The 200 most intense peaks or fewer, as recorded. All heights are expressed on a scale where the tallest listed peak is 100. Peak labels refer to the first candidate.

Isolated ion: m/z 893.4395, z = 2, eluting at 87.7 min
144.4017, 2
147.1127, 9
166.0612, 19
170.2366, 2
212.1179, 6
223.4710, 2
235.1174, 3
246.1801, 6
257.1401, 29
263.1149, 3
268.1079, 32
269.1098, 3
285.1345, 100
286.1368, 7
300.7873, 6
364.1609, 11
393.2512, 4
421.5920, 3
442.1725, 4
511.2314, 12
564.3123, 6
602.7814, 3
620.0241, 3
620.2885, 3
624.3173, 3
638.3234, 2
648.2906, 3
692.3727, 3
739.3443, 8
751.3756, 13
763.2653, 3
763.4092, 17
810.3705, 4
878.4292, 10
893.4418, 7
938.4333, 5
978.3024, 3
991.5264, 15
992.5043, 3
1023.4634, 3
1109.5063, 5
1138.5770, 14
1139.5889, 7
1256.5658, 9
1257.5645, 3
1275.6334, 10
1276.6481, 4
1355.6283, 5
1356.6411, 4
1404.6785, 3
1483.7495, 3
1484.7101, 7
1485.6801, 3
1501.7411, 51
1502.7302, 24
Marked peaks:
147.11: y(1)
246.18: y(2)
393.25: y(3)
564.31: y(5)
692.37: y(6)
763.41: y(7)
878.43: y(8)
991.53: y(9)
1138.58: y(10)
1275.63: y(11)
638.32: y(11)++
1404.68: y(12)
1501.74: y(13)
751.38: y(13)++
285.13: b(2)
511.23: b(4)
648.29: b(5)
1023.46: b(8)
1483.75: y(13)-H2O
1484.71: y(13)-NH3
602.78: b(10)-H2O++
257.14: a(2)
893.44: p++
235.12: internal HP
364.16: internal HPE
624.32: internal PEHFL
739.34: internal PEHFLD
286.14: b(2) iso1
1139.59: y(10) iso1
Proposed sequence: FHPEHFLDAQGNFVK [confident]
PTMs: none; Share of listed intensity explained: 70%; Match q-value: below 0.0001; Neutral mass: 1784.864 Da; Order not shown by the fragments: F1-H2, G11-N12

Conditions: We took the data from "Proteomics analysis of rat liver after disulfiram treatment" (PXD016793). Derived from Rattus norvegicus. Recorded for this sample: strain: Sprague-Dawley; material: liver; treatment: none (standard diet alone); dose: 0 mg/kg body weight; medium: standard diet; time: 12 weeks. The proteins were cleaved with trypsin. Fragmentation was carried out by HCD, with Q Exactive as the instrument.